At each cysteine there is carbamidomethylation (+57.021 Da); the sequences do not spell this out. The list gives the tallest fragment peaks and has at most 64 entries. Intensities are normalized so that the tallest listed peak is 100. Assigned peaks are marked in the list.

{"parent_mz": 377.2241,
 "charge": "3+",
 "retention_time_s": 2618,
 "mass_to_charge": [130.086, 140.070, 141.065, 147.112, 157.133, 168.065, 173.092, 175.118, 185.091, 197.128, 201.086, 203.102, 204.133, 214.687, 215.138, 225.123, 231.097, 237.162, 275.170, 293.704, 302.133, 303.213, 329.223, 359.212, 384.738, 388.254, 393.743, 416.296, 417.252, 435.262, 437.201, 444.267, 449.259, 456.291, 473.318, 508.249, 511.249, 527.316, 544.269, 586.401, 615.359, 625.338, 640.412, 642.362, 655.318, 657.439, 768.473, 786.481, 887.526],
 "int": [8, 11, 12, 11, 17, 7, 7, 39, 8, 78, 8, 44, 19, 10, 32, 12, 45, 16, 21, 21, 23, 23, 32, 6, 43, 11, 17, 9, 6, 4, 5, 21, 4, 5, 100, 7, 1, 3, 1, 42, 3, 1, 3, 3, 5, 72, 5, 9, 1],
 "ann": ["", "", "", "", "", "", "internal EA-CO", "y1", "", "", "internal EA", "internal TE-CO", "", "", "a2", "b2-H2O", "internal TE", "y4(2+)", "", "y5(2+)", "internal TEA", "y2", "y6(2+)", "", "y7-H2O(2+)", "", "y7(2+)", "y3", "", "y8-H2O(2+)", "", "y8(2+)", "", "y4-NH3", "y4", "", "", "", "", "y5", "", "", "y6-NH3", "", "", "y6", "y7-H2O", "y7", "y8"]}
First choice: ELTEALGIKR (prob. 0.99)
Modified residues: none
Formula: C49H88N14O16
Calculated monoisotopic mass: 1128.6503 Da
Mass error: +0.2 ppm
Bonds covered: 8 of 9
Measured neutral mass: 1128.650 Da

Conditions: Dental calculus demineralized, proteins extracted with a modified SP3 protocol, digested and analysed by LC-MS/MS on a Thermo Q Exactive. The sample: organism: Homo sapiens (ancient); material: dental calculus; extract: demineralized, SP3 protein extraction. Protease: trypsin. Data acquired on Q Exactive.